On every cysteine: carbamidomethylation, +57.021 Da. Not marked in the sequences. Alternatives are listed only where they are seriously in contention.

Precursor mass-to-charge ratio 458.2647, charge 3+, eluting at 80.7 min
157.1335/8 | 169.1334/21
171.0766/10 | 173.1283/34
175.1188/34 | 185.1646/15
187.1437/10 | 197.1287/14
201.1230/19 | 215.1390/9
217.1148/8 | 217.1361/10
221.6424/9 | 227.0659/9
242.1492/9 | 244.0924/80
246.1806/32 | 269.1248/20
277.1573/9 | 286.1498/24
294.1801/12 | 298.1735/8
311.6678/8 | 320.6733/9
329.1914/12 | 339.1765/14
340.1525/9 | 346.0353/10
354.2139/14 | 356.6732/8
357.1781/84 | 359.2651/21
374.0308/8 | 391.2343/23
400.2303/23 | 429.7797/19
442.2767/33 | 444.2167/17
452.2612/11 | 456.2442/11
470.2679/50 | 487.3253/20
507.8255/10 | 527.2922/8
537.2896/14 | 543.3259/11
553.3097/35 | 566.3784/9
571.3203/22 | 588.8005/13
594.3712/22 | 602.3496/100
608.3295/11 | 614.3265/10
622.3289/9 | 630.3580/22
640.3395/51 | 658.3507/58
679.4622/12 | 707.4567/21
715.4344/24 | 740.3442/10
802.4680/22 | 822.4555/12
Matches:
1) ERALTSIDQLVK [0.99]
Precursor mass error: +0.1 ppm
Explained intensity: 66%
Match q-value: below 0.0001
Source protein: Isoleucine--tRNA ligase (ileS, Q5LNR7)
Protein positions: 470-481
Residues whose order the peaks leave open: E1-R2, A3-L4, V11-K12
What each peak is: 602.35: y5+, 357.18: IDQ internal, 244.09: DQ internal, 658.35: b6+, 640.34: b6-H2O+, 470.27: b4+, 553.31: b5-H2O+, 173.13: SI-CO internal, 442.28: a4+, 246.18: y2+, 715.43: y6+, 286.15: b2+, 630.36: a6+, 571.32: b5+, 802.47: y7+, 359.27: y3+, 487.33: y4+, 269.12: b2-NH3+, 201.12: SI internal, 339.18: b3-H2O+, 197.13: LT-H2O internal, 329.19: a3+, 452.26: y8++, 456.24: DQLV internal, 543.33: a5+, 187.14: LT-CO internal, 277.16: b5-H2O++, 320.67: b6-H2O++, 215.14: LT internal, 242.15: QL internal
Probable second peptide in the scan: LRPAGVLVPVTLAHGAPR [z=4] - 175.12: y1+, 400.23: y4+, 537.29: y5+, 594.37: b6+, 608.33: y6+, 707.46: b7+, 822.46: y8+

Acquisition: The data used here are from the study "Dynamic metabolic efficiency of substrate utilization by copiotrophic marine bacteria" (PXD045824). Organisms in this study: Alteromonas macleodii and Ruegeria pomeroyi DSS-3. Sample conditions: strain: DSS-3; material: cells; medium: acetate. The proteins were cleaved with trypsin. For these measurements the instrument was Orbitrap Fusion.